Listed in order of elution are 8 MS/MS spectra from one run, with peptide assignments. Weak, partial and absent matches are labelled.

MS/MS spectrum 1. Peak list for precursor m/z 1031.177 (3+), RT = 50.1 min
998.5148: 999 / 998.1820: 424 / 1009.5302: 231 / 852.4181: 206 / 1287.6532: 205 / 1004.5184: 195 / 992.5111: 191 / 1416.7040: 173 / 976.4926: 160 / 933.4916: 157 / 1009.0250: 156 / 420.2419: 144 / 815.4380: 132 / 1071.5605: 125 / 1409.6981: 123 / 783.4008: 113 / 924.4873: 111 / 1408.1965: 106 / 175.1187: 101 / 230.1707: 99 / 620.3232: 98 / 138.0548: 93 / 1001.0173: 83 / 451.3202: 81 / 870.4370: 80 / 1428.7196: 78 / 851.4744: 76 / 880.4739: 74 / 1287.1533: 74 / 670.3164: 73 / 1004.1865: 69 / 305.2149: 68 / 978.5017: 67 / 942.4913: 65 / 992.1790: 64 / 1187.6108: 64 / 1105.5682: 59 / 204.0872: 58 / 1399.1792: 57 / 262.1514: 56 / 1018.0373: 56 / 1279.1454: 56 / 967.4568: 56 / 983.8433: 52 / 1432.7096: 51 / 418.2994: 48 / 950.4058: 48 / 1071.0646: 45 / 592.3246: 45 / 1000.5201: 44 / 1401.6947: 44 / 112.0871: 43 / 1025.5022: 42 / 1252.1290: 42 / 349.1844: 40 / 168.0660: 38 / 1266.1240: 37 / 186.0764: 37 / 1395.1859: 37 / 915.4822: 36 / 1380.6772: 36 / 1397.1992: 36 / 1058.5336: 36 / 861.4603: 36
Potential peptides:
- [TMTpro]-DAELQDQEFGK[TMTpro]RDS[Phospho]LGTYSSR at M+1 - near certain
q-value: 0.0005 | Observed mass: 3090.509 Da (M+1 peak)
Fragment annotation:
- 998.51: parent-H3PO4³⁺ M+1
- 998.18: parent-H3PO4³⁺
- 1009.53: y15-H3PO4²⁺ M+1
- 852.42: y8-H3PO4
- 1287.65: y20-H3PO4²⁺ M+1
- 976.49: b6
- 1009.03: y15-H3PO4²⁺
- 420.24: b1
- 1071.56: b13²⁺ M+1
- 1409.70: b20-H3PO4²⁺
- 783.40: y7
- 175.12: y1
- 620.32: b3
- 880.47: y13-H3PO4²⁺
- 1287.15: y20-H3PO4²⁺
- 670.32: y6
- 305.21: cleaved tag
- 1105.57: b14-H3PO4²⁺
- 262.15: y2
- 967.46: y9-H3PO4
- 950.41: y8
- 1071.06: b13²⁺
- 592.32: a3
- 112.09: Imm-R-NH3
- 349.18: y3
- 1380.68: b9
- 861.46: b5

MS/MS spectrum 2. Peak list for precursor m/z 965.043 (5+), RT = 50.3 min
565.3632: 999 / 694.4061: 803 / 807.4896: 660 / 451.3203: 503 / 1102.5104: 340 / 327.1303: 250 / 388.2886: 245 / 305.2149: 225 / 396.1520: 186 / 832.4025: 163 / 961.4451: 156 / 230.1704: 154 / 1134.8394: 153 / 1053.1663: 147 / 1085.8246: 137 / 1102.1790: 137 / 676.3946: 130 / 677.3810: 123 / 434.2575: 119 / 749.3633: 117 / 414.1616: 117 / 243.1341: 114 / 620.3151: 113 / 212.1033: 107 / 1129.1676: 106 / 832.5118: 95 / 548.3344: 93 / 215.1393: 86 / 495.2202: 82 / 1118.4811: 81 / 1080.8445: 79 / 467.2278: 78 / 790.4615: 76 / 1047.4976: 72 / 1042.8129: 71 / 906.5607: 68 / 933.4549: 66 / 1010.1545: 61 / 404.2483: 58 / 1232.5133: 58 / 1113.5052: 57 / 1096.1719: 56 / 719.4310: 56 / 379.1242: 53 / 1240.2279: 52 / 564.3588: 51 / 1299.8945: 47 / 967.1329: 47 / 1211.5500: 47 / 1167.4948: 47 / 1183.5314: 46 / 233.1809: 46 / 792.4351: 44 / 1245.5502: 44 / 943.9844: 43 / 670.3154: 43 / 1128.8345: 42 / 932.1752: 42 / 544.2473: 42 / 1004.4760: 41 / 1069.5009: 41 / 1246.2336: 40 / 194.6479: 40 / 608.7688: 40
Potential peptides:
- [TMTpro]-EGEET[Phospho]EGS[Phospho]EEDDK[TMTpro]ENDK[TMTpro]TEEM[Oxidation]PNDSVLENK[TMTpro] at M+2 - likely
- [TMTpro]-EGEET[Phospho]EGSEEDDK[TMTpro]ENDK[TMTpro]TEEM[Oxidation]PNDS[Phospho]VLENK[TMTpro] at M+2 - long shot
- [TMTpro]-EGEETEGS[Phospho]EEDDK[TMTpro]ENDK[TMTpro]TEEM[Oxidation]PNDS[Phospho]VLENK[TMTpro] at M+2 - long shot
Observed mass: 4820.179 Da (M+2 peak)
Fragment annotation for the first candidate:
- 565.36: y2
- 694.41: y3
- 807.49: y4
- 451.32: y1
- 327.13: int(PND)
- 305.21: cleaved tag
- 832.40: b5-H3PO4
- 961.45: b6-H3PO4
- 676.39: y3-H2O
- 677.38: y3-NH3
- 434.26: b1
- 749.36: b4
- 414.16: int(PNDS)
- 243.13: int(LE)
- 620.32: b3
- 212.10: int(PN)
- 548.33: y2-NH3
- 215.14: int(LE-CO)
- 1118.48: b20³⁺
- 790.46: y4-NH3
- 906.56: y5
- 404.25: y4²⁺
- 1232.51: b16-H3PO4²⁺
- 1167.49: b21³⁺

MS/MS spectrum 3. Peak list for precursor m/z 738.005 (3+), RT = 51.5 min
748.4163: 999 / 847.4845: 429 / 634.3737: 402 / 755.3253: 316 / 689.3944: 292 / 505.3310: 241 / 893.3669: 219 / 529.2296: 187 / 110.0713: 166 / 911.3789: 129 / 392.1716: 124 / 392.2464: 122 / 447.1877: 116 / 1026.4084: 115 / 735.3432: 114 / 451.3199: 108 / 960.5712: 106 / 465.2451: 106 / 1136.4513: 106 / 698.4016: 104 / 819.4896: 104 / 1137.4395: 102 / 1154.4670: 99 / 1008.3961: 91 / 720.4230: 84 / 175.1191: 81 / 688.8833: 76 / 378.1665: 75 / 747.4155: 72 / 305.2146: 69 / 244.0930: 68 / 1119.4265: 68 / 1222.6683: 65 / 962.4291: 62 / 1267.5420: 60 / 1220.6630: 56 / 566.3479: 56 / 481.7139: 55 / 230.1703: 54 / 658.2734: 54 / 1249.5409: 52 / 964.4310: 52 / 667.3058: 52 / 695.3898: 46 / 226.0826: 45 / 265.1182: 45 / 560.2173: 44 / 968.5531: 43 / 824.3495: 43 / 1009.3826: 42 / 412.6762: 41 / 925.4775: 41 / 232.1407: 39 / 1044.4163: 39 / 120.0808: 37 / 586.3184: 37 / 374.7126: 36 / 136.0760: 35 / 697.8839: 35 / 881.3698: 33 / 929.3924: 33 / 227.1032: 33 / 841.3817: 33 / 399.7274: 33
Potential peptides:
- [TMTpro]-SIENVLQDSS[Phospho]PEHC[Carbamidomethyl]GR - near certain
Observed mass: 2210.993 Da
Fragment annotation:
- 748.42: b4
- 847.48: b5
- 634.37: b3
- 755.33: y6
- 505.33: b2
- 529.23: y4
- 110.07: Imm-H
- 911.38: y8-H3PO4
- 392.17: y3
- 392.25: b1
- 1026.41: y9-H3PO4
- 960.57: b6
- 819.49: a5
- 1154.47: y10-H3PO4
- 720.42: a4
- 175.12: y1
- 378.17: y6²⁺
- 305.21: cleaved tag
- 244.09: int(EN)
- 1267.54: y11-H3PO4
- 658.27: y5
- 226.08: int(EN-H2O)
- 265.12: y4²⁺
- 824.35: y7-H3PO4
- 412.68: y7-H3PO4²⁺
- 232.14: y2
- 227.10: int(PE)

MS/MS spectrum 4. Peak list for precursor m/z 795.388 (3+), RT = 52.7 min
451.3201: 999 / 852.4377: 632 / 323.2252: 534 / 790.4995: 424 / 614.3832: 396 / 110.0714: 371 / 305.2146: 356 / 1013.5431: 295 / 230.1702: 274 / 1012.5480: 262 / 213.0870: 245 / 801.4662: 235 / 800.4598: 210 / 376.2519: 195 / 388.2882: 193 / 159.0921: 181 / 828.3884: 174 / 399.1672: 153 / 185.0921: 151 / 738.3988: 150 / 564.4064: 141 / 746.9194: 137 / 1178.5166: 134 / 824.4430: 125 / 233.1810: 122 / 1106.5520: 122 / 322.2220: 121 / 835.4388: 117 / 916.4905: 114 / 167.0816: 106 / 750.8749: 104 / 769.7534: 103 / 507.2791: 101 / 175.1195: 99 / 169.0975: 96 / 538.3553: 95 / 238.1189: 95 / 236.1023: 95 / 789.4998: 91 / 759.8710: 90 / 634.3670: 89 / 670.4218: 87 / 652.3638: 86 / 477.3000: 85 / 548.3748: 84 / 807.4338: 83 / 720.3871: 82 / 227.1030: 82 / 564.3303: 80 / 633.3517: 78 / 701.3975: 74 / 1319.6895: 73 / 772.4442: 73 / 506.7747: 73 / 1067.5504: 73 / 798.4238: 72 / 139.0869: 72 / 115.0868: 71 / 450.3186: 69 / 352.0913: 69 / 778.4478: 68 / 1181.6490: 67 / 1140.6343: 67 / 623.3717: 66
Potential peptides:
- [TMTpro]-ATSSSNPSS[Phospho]PAPDWYK[TMTpro] at M+1 - likely
- [TMTpro]-ATSSSNPS[Phospho]SPAPDWYK[TMTpro] at M+1 - long shot
Observed mass: 2383.142 Da (M+1 peak)
Fragment annotation for the first candidate:
- 451.32: y1
- 852.44: b6
- 614.38: y2
- 305.21: cleaved tag
- 1013.54: y5 M+1
- 1012.55: y5
- 801.47: y3 M+1
- 800.46: y3
- 376.25: b1
- 159.09: Imm-W
- 399.17: int(PDW)
- 738.40: b5
- 824.44: a6
- 507.28: y5²⁺ M+1
- 477.30: b2
- 720.39: b5-H2O
- 564.33: b3
- 633.35: b4-H2O
- 506.77: y5²⁺
- 352.09: int(PSS[Phospho])

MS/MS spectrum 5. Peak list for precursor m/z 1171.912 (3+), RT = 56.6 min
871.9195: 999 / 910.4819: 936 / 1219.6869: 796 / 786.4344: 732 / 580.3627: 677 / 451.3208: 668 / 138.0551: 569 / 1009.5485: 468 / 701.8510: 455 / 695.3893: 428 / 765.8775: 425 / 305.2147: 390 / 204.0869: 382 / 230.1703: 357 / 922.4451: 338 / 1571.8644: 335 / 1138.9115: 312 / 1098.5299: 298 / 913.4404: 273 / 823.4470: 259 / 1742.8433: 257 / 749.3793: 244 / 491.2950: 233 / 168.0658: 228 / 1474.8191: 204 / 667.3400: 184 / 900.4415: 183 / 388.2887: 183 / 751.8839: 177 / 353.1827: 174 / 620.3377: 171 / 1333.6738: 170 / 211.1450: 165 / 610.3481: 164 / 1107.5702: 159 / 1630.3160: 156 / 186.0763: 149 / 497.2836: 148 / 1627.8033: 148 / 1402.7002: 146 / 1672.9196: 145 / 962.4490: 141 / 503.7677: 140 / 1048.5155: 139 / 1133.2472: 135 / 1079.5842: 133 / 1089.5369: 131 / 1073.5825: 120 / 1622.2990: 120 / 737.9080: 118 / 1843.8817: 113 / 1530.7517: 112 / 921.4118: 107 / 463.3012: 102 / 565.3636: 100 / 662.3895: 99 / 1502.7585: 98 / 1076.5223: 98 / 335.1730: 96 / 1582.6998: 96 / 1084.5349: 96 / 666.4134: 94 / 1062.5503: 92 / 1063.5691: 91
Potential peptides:
- [TMTpro]-WEETRTPES[Phospho]QPDTPPGTPLVSQDEK[TMTpro] at M+1 - near certain
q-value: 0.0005 | Observed mass: 3512.714 Da (M+1 peak)
Fragment annotation:
- 871.92: b12-H3PO4²⁺
- 910.48: y5
- 1219.69: y8
- 786.43: y12²⁺
- 580.36: y2
- 451.32: y1
- 1009.55: y6
- 701.85: b9-H3PO4²⁺
- 695.39: y3
- 765.88: b10-H3PO4²⁺
- 305.21: cleaved tag
- 922.45: b13-H3PO4²⁺
- 1571.86: y12
- 1138.91: parent-H3PO4³⁺
- 1098.53: b17-H3PO4²⁺
- 823.45: y4
- 1742.84: b12-H3PO4
- 749.38: b3
- 491.30: b1
- 1474.82: y11
- 667.34: b8²⁺
- 353.18: int(TPPG)
- 620.34: b2
- 1333.67: b8
- 211.15: int(PL)
- 610.35: y8²⁺
- 1107.57: b6
- 1627.80: b11-H3PO4
- 1402.70: b9-H3PO4
- 1672.92: y13
- 503.77: b5²⁺
- 1079.58: a6
- 737.91: y11²⁺
- 1843.88: b13-H3PO4
- 1530.75: b10-H3PO4
- 463.30: a1

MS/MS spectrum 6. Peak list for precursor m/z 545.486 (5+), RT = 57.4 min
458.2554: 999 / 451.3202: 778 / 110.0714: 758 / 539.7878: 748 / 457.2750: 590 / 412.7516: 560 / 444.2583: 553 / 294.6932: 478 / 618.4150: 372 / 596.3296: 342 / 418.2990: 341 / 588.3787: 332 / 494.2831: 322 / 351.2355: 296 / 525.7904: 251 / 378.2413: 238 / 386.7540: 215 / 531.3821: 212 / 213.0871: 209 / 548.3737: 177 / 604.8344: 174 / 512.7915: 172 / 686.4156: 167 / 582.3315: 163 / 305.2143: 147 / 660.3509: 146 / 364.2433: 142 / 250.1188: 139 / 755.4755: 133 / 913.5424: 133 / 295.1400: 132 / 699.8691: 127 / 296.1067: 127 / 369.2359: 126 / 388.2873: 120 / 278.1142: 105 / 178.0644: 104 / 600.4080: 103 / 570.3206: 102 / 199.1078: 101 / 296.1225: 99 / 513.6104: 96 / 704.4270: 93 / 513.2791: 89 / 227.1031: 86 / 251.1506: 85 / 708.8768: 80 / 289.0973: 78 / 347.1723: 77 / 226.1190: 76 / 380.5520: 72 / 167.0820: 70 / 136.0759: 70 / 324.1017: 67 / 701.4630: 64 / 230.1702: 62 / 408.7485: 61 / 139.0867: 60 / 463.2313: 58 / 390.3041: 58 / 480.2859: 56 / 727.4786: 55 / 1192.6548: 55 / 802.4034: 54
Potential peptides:
- [TMTpro]-LISHC[Carbamidomethyl]YIPQS[Phospho]PEPDLHK[TMTpro] at M+1 - near certain
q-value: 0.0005 | Observed mass: 2722.394 Da (M+1 peak)
Fragment annotation:
- 458.26: b5²⁺
- 451.32: y1
- 110.07: Imm-H
- 539.79: b6²⁺
- 457.28: y5²⁺
- 294.69: y2²⁺
- 618.42: b3
- 596.33: b7²⁺
- 418.30: b1
- 588.38: y2
- 351.24: y3²⁺
- 378.24: b4²⁺
- 531.38: b2
- 213.09: int(PD)
- 604.83: y8-H3PO4²⁺
- 512.79: y6-H2O²⁺
- 305.21: cleaved tag
- 755.48: b4
- 913.54: y5
- 296.11: int(C[Carbamidomethyl]Y-CO)
- 369.24: b4-H2O²⁺
- 600.41: b3-H2O
- 570.32: y7²⁺
- 199.11: int(PE-CO)
- 513.28: y6-NH3²⁺
- 227.10: int(PE)
- 251.15: int(LH)
- 226.12: int(PQ)
- 380.55: y7³⁺
- 136.08: Imm-Y
- 324.10: int(C[Carbamidomethyl]Y)
- 701.46: y3
- 408.75: y4²⁺
- 463.23: int(PDLH)
- 390.30: a1
- 727.48: a4

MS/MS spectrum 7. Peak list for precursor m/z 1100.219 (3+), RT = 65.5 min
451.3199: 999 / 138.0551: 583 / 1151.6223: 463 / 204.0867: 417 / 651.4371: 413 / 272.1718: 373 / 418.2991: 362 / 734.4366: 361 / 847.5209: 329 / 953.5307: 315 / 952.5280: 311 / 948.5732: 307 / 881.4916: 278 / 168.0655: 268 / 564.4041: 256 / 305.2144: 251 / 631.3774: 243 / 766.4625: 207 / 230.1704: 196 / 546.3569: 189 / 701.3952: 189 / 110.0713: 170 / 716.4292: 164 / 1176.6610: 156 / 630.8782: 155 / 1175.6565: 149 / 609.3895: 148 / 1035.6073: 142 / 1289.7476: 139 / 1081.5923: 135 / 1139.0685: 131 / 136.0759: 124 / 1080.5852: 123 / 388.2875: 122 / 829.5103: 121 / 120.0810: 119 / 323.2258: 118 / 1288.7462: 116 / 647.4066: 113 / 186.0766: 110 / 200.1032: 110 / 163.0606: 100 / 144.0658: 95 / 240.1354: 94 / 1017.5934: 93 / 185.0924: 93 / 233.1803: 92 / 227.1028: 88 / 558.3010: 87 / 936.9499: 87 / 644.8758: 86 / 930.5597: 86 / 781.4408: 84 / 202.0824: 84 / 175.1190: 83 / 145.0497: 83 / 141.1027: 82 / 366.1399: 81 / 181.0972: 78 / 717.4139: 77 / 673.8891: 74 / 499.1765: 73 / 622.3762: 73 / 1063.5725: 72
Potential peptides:
- [TMTpro]-IQTSLTSAS[Phospho]LGSADENSVAQADDSLK[TMTpro] at M+2 - very likely
- [TMTpro]-IQTSLTS[Phospho]ASLGSADENSVAQADDSLK[TMTpro] at M+2 - long shot
Observed mass: 3297.635 Da (M+2 peak)
Fragment annotation for the first candidate:
- 451.32: y1
- 1151.62: y8
- 651.44: y3
- 418.30: b1
- 734.44: b4
- 847.52: b5
- 953.53: y6 M+1
- 952.53: y6
- 948.57: b6
- 881.49: y5
- 564.40: y2
- 305.21: cleaved tag
- 766.46: y4
- 546.36: b2
- 716.43: b4-H2O
- 1176.66: b9-H3PO4 M+1
- 1175.66: b9-H3PO4
- 1035.61: b7
- 1289.75: b10-H3PO4 M+1
- 1081.59: y7 M+1
- 1080.59: y7
- 829.51: b5-H2O
- 1288.75: b10-H3PO4
- 647.41: b3
- 200.10: int(AQ)
- 1017.59: b7-H2O
- 930.56: b6-H2O
- 202.08: int(NS)
- 717.41: b4-NH3

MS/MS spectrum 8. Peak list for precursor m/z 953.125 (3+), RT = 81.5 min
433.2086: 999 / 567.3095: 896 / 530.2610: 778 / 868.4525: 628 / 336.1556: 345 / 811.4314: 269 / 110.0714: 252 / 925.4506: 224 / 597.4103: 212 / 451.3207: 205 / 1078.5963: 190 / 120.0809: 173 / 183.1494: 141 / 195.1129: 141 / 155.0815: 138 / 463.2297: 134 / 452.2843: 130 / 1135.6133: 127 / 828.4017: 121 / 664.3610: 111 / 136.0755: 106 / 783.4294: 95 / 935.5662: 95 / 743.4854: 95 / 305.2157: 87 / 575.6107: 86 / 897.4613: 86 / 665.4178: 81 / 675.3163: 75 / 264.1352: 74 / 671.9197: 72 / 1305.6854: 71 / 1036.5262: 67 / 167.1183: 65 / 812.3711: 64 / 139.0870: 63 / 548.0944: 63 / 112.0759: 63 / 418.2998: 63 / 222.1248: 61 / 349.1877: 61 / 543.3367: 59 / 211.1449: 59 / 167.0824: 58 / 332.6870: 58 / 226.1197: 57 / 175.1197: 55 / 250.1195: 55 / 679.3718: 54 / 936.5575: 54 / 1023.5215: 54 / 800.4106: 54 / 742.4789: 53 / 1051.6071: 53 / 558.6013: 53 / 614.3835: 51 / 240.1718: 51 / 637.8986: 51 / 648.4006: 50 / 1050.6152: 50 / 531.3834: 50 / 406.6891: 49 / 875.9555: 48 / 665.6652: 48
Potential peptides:
- [TMTpro]-FDPFGPIGTS[Phospho]PPGPNPDHLPPPGY - likely
- [TMTpro]-FDPFGPIGT[Phospho]SPPGPNPDHLPPPGY - long shot
Observed mass: 2856.353 Da
Fragment annotation for the first candidate:
- 433.21: y4
- 567.31: b2
- 530.26: y5
- 868.45: b5
- 336.16: y3
- 811.43: b4
- 110.07: Imm-H
- 1078.60: b7
- 120.08: Imm-F
- 183.15: int(PI-CO)
- 195.11: int(PP)
- 155.08: int(GP)
- 463.23: int(PDHL)
- 452.28: b1
- 1135.61: b8
- 664.36: b3
- 136.08: Imm-Y
- 305.22: cleaved tag
- 1305.69: b10-H3PO4
- 167.12: int(PP-CO)
- 349.19: int(PPGP)
- 211.14: int(PI)

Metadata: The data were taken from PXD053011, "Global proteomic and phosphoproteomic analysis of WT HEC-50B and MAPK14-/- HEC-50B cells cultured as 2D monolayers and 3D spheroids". Sample origin: Homo sapiens. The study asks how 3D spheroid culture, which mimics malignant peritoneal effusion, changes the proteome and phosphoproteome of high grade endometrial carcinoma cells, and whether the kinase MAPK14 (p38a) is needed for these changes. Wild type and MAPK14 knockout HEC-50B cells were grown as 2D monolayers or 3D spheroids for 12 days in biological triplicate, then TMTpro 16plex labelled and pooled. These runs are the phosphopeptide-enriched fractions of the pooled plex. The sample: strain: HEC-50B; material: cells; time: 12 days culture; extract: phosphopeptides (Fe-NTA enrichment); mixed conditions: wild type and MAPK14 knockout, 2D monolayer and 3D spheroid; fraction: 3. Proteolysis was carried out with trypsin. Acquisition: HCD on Orbitrap Exploris 480.